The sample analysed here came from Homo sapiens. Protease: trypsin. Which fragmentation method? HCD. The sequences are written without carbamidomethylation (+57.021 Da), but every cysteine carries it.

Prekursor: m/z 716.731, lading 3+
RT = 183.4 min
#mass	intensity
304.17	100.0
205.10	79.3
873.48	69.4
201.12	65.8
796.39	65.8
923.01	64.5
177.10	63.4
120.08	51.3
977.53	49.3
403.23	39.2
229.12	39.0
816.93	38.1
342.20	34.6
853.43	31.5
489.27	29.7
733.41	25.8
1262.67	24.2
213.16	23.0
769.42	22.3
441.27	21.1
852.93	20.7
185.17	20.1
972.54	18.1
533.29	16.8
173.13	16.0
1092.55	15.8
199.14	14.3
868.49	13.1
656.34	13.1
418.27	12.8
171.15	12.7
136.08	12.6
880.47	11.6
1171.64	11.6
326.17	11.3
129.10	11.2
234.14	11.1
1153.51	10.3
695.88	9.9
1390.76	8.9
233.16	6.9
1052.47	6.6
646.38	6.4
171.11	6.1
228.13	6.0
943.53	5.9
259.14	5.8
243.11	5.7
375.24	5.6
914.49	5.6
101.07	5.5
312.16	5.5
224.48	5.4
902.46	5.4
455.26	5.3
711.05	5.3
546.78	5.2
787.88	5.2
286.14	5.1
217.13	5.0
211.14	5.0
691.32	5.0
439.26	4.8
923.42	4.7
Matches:
1. GFVVINQKGIDPFSLDALSK | 90%
2. GFVVINQKGIDPFSLDSLAK | 5%
More than one sequence is compatible with the scan.
Mods: none
Elemental formula: C99H158N24O29
Theoretical neutral mass: 2147.1627 Da
Explained intensity: 76%
Bond coverage: 15 of 19
Protein: T-complex protein 1 subunit zeta (CCT6A, P40227)
Residues: 288-307
Measured neutral mass: 2147.171 Da
Order taken from the database: G1-F2, N6-Q7, A17-L18, S19-K20
Peak labels for the first candidate: immonium Q (101.07), immonium F (120.08), y1-H2O (129.10), internal-GI (171.11), internal-VV-CO (171.15), a2 (177.10), internal-VI-CO (185.17), internal-VV (199.14), y4-NH3 2+ (201.12), b2 (205.10), internal-VI (213.16), internal-IN (228.13), internal-ID (229.12), y2 (234.14), internal-NQ (243.11), internal-GID (286.14), b3 (304.17), internal-IDP (326.17), a4 (375.24), b4 (403.23), y4 (418.27), internal-VINQ (455.26), y9 2+ (489.27), y5 (533.29), y10 2+ (546.78), y6 (646.38), y13 2+ (695.88), p-NH3 3+ (711.05), y7 (733.41), y15 2+ (816.93), y16 2+ (873.48), y8 (880.47), y17-NH3 2+ (914.49), y17 2+ (923.01), b9 (943.53), y18 2+ (972.54), y9 (977.53), y10 (1092.55), b11 (1171.64), y12 (1262.67), y13 (1390.76)